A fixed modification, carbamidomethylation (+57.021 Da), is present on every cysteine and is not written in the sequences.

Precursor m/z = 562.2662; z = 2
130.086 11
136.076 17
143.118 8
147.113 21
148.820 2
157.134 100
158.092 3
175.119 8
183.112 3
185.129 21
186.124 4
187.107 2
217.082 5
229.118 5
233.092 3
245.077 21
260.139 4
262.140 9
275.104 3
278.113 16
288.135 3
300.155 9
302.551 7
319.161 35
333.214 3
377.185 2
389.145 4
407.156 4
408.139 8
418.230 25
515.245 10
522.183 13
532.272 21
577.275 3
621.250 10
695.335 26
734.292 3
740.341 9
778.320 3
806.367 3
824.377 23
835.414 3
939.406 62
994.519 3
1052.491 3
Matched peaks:
ion	m/z
y1-NH3	130.086
immonium Y	136.076
y1	147.113
a2	157.134
b2	185.129
internal-DE-CO	217.082
internal-LD	229.118
internal-DE	245.077
y2	262.140
internal-YN	278.113
b3	300.155
y3	319.161
internal-YNV	377.185
internal-EYN-H2O	389.145
internal-EYN	407.156
internal-DEY	408.139
y4	418.230
y5-NH3	515.245
internal-DEYN	522.183
y5	532.272
y6	695.335
y7-H2O	806.367
y7	824.377
y8	939.406
y9	1052.491
Possible identities:
* ALDEYNVGDK 99%
Modifications: none
Explained intensity: 85%
Species: Cajanus cajan
Order not fixed by the main ion series: none

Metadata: Organism of origin: Cajanus cajan. Sample conditions: material: leaf. Proteolysis: trypsin. The mass spectrometer used for acquisition was Q Exactive HF.